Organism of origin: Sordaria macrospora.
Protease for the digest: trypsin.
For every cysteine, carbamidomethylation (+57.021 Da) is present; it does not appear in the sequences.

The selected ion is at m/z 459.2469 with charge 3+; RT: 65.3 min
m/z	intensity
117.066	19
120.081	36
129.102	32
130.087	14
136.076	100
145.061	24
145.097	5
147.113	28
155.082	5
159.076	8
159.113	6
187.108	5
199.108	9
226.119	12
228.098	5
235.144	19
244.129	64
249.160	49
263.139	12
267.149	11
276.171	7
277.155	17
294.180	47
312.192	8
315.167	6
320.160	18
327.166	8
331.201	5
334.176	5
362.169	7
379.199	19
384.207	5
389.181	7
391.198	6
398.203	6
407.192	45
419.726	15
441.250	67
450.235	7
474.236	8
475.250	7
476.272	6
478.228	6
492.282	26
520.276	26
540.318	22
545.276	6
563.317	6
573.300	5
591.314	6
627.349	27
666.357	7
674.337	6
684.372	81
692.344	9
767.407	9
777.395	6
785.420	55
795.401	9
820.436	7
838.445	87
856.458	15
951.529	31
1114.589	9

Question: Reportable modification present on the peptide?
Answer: The answer is no.

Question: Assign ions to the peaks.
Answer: 147.113 (y_1 +K), 294.180 (y_2 +F), 441.250 (y_3 +F), 540.318 (y_4 +V), 627.349 (y_5 +S), 684.372 (y_6 +G), 785.420 (y_7 +T), 856.458 (y_8 +A), 145.061 (b_2 +SG), 244.129 (b_3 +V), 407.192 (b_4 +Y), 520.276 (b_5 +I), 591.314 (b_6 +A), 129.102 (y_1-H2O), 130.087 (y_1-NH3), 276.171 (y_2-H2O), 277.155 (y_2-NH3), 666.357 (y_6-H2O), 334.176 (y_6-NH3^2), 767.407 (y_7-H2O), 384.207 (y_7-H2O^2), 838.445 (y_8-H2O), 419.726 (y_8-H2O^2), 951.529 (y_9-H2O), 476.272 (y_9-H2O^2), 1114.589 (y_10-H2O), 226.119 (b_3-H2O), 389.181 (b_4-H2O), 573.300 (b_6-H2O), 117.066 (a_2), 379.199 (a_4), 492.282 (a_5), 563.317 (a_6), 159.076 (internal-TG), 159.113 (internal-SV-CO), 187.108 (internal-SV), 235.144 (internal-VY-CO), 263.139 (internal-VY), 320.160 (internal-GVY), 391.198 (internal-GSVF), 120.081 (imm F), 136.076 (imm Y)

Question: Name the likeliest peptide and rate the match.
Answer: SGVYIATGSVFFK 99%

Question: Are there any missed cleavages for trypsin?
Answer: Missed sites: 0.

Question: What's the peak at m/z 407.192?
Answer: mz=407.192; ion=b_4; description=the first 4 residues (SGVY), charge 1+

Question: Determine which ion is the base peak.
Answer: The ion imm Y accounts for m/z 136.076: the immonium ion of tyrosine.

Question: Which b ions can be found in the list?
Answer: b2, b3, b4, b5 and b6.